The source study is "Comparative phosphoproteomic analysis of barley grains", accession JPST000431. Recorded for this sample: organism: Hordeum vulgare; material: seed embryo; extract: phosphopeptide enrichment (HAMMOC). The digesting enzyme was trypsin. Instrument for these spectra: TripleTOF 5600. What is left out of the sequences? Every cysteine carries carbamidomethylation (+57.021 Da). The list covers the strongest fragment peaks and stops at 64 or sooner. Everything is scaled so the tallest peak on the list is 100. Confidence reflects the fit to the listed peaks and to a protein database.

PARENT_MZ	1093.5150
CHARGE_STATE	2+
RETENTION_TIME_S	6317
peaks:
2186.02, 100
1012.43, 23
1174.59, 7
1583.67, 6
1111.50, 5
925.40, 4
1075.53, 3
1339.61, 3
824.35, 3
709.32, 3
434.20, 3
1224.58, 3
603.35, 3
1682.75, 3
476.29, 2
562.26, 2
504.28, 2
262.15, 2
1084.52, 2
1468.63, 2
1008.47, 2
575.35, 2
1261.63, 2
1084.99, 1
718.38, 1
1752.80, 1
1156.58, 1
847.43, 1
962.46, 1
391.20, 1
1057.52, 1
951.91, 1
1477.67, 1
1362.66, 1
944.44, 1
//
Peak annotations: 262.15 = y2 +SR | 434.20 = y4 +GD | 562.26 = y5 +Q | 709.32 = y6 +F | 824.35 = y7 +D | 925.40 = y8 +T | 1012.43 = y9 +S | 1111.50 = y10 +V | 1224.58 = y11 +L | 1339.61 = y12 +D | 1468.63 = y13 +E | 1583.67 = y14 +D | 1682.75 = y15 +V | 951.91 = y17++ +GY | 1008.47 = y18++ +L | 504.28 = b5 | 603.35 = b6 +V | 718.38 = b7 +D | 847.43 = b8 +E | 1075.53 = b10 +DL | 1174.59 = b11 +V | 1261.63 = b12 +S | 1362.66 = b13 +T | 1752.80 = b16 +DFQ | 944.44 = b9-H2O | 1057.52 = b10-H2O | 1156.58 = b11-H2O | 476.29 = a5 | 575.35 = a6 | 1084.52 = prec-H2O++ | 1084.99 = prec-NH3++ | 2186.02 = prec
What it could be: {"GILGYVDEDLVSTDFQGDSR": 0.99}
Calculated mass: 2185.0175 Da
Error: -0.9 ppm
Explained intensity: 98%
Bonds covered: 15 of 19
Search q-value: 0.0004
Order taken from the database: G1-I2, G4-Y5, G17-D18, S19-R20